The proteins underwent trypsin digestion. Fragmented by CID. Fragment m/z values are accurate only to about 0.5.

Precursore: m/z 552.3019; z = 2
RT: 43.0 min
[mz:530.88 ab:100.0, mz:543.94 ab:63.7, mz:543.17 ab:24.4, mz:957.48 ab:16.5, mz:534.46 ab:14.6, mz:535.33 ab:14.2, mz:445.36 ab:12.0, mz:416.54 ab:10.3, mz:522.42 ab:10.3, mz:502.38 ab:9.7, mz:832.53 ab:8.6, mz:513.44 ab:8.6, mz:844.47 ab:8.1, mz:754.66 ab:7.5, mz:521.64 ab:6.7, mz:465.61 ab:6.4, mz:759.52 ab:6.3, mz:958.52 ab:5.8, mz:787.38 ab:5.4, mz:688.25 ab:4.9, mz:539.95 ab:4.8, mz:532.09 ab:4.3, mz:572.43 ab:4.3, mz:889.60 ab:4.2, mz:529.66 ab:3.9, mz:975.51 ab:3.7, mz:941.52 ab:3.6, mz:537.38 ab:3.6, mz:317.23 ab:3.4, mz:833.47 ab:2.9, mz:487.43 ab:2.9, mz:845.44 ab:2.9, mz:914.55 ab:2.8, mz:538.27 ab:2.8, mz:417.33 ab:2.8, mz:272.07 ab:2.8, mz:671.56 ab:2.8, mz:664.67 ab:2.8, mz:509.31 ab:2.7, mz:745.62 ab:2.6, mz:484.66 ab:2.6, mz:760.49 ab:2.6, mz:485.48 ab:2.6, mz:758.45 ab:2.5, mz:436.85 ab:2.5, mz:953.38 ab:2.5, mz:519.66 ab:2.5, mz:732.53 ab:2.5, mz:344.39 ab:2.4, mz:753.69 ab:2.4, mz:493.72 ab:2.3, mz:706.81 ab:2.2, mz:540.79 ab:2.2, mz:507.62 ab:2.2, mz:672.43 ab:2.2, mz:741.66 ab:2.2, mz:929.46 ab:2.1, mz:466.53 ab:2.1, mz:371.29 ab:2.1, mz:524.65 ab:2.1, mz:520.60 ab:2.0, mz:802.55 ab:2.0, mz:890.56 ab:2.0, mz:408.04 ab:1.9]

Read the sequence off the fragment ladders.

The precursor m/z of 552.3019 at charge 2+ translates to a neutral mass of 1102.589 Da.

y series | from C-terminus | start H2O + H+ (19.018):
y ion 317.23: +298.21 = a gap (residues unknown)
y ion 572.43: +255.20 = a mass that would fit R + V
y ion 832.53: +260.10 = a mass that would fit E + M, or F + L/I, or L/I + M(+15.99), or P + Y
y ion 889.60: +57.07 = G
Taking the last y ion from MH+ leaves 214.00 = a mass that would fit D + V, or L/I + T

Start at 1.007 (a proton) and follow the b series from the N-terminus:
b ion 272.07: +271.06 = a mass that would fit D + R
b ion 688.25: +416.18 = a gap (residues unknown)
b ion 787.38: +99.13 = V
b ion 844.47: +57.09 = G
b ion 957.48: +113.01 = L/I
From the last b ion up to MH+ less water: 128.11 = K/Q

Given the precursor mass, the b ion at 688.25 and the y ion at 572.43 break bonds that are 156.08 apart: R

Together the steps give [gap 214.00]G[gap 260.10]RVGL(K/Q), with each open stretch written as its mass. I and L are not distinguished.

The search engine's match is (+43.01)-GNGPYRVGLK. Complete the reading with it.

- (+43.01)-GN: calculated 214.070, observed 214.00
- PY: calculated 260.116, observed 260.10
Total: 1102.588 Da calculated, 1102.589 Da from the precursor.

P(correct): 85%
Interpreted peaks:
- 272.07: b3
- 317.23: y3
- 445.36: y8++
- 502.38: y9++
- 543.17: precursor-H2O++
- 572.43: y5
- 688.25: b6
- 787.38: b7
- 832.53: y7
- 833.47: y7 M+1
- 844.47: b8
- 845.44: b8 M+1
- 889.60: y8
- 890.56: y8 M+1
- 957.48: b9
- 958.52: b9 M+1